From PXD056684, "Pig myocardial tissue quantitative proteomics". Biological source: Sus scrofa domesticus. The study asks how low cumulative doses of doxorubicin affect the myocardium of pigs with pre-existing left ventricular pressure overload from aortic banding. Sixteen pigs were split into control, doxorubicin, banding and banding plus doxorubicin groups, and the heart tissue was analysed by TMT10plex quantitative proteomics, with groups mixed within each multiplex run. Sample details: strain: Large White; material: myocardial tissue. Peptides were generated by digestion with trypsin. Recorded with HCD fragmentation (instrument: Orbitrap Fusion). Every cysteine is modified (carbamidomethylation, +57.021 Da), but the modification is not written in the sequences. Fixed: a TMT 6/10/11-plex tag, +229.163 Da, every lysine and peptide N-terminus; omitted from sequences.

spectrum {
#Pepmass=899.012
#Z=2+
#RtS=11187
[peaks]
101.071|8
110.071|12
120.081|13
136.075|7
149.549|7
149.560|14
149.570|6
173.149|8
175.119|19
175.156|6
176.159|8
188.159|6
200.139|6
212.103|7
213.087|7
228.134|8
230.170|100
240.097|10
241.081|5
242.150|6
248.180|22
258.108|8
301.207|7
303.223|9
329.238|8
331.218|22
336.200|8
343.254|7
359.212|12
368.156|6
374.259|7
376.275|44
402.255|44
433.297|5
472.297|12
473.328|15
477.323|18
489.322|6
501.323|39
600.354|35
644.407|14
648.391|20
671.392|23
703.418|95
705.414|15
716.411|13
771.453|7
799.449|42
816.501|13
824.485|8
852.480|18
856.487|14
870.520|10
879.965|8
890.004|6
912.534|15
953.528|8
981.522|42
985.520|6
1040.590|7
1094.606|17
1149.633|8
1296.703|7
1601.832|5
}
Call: TAVFGFEIPETK
Probability: 99%
Modifications: only the fixed ones
Calculated monoisotopic mass: 1796.0126 Da
Explained intensity: 56%
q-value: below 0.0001
Precursor neutral mass: 1796.009 Da
Residues whose order the peaks leave open: P9-E10
Fragment matches: 376.275 (y_1), 477.323 (y_2), 703.418 (y_4), 816.501 (y_5), 1149.633 (y_8), 1296.703 (y_9), 331.218 (b_1), 402.255 (b_2), 501.323 (b_3), 648.391 (b_4), 705.414 (b_5), 852.480 (b_6), 981.522 (b_7), 1094.606 (b_8), 303.223 (a_1), 374.259 (a_2), 473.328 (a_3), 824.485 (a_6), 953.528 (a_7), 890.004 (precursor-18(2+)), 120.081 (immonium F), 230.170 (tag ion)